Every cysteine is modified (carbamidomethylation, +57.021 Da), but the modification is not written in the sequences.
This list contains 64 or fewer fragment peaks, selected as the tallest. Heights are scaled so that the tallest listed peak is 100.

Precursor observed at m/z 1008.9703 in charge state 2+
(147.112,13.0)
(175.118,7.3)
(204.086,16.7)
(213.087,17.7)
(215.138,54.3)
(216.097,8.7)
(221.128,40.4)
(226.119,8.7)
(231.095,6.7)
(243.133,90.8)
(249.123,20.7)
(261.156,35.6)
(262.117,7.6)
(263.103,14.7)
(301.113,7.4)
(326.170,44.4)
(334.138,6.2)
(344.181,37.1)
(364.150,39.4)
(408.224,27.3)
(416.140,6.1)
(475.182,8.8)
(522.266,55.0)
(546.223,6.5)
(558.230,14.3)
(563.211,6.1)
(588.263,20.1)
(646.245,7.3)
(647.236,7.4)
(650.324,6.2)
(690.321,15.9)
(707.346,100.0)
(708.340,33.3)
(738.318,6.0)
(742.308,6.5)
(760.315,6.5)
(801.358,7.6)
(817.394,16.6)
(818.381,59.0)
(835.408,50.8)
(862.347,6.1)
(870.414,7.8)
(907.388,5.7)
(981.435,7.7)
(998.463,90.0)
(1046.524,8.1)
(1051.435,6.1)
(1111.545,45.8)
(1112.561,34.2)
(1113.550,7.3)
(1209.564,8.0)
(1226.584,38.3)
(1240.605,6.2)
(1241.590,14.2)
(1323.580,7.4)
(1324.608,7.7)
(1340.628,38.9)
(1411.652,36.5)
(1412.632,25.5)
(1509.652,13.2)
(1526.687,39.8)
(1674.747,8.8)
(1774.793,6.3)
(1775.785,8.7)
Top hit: LETFDANDLYQGQNFNK (prob. 0.99)
Mods: none
Elemental formula: C89H129N23O31
Calculated mass: 2015.9225 Da
Mass error: +1.8 ppm
Bond coverage: 15 of 16
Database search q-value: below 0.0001
Protein's organism: Mus musculus
Precursor neutral mass: 2015.926 Da
Stretches of unproven order: L1-E2
Annotation: y1 147.112 | y2 261.156 | y3 408.224 | y4 522.266 | y5 650.324 | y6 707.346 | y7 835.408 | y8 998.463 | y9 1111.545 | y10 1226.584 | y11 1340.628 | y12 1411.652 | y13 1526.687 | y15 1774.793 | b2 243.133 | b3 344.181 | y6-NH3 690.321 | y7-NH3 818.381 | y8-NH3 981.435 | y10-NH3 1209.564 | y11-NH3 1323.580 | y13-NH3 1509.652 | b3-H2O 326.170 | b5-H2O 588.263 | a2 215.138 | int. ET-H2O 213.087 | int. TF-CO 221.128 | int. ET 231.095 | int. TF 249.123 | int. NF 262.117 | int. FD 263.103 | int. DAN 301.113 | int. FDA 334.138 | int. TFD 364.150 | int. DAND 416.140 | y15 13C 1775.785

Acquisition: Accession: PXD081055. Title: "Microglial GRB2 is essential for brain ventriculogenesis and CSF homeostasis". Sample: Mus musculus. Whole brain lysed in RIPA, reduced, alkylated, chloroform/methanol precipitated, LysC/trypsin digested, C18 desalted; nanoLC (nanoACQUITY C18, 180 min gradient) on Q Exactive Plus, data-dependent top-20 HCD, label-free quantification. Conditions of this sample: material: whole brain; genotype: wild type (Grb2 fl/fl control). Peptides were generated by digestion with trypsin. Instrument: Q Exactive Plus; fragmentation: HCD.